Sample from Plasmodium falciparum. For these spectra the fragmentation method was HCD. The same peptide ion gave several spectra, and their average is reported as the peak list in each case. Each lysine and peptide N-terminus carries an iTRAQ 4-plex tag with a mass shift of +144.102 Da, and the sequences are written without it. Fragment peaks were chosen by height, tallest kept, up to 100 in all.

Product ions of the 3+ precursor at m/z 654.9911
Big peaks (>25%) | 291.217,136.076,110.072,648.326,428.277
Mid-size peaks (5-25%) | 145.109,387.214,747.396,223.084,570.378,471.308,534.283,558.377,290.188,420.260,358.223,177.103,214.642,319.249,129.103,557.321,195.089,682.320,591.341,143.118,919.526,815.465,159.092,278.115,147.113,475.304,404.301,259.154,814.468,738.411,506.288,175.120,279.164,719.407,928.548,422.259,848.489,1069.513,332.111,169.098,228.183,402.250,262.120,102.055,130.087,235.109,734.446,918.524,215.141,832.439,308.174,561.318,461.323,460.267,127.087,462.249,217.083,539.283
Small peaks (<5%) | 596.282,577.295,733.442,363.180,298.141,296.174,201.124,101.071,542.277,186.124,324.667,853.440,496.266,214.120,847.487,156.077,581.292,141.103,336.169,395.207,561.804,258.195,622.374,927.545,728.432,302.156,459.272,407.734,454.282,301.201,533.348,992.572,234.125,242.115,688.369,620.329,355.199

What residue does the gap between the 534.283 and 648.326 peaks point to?
The gap comes to 114.043. The residue that fits is asparagine (N), residue mass 114.043.

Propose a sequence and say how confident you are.
GANFNVFSEDFYHK (secure)

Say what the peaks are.
immonium E = 102.055 | immonium H = 110.072 | immonium Y = 136.076 | whole tag = 145.109 | y2++ = 214.642 | y2++ isotope = 215.141 | y1 = 291.217 | y3++ = 296.174 | int. SED = 332.111 | b3 = 387.214 | y2 = 428.277 | a4 = 506.288 | b4 = 534.283 | y3 = 591.341 | a5 = 620.329 | b5 = 648.326 | a6 = 719.407 | y4 = 738.411 | b6 = 747.396 | y5 = 853.440 | y7 = 1069.513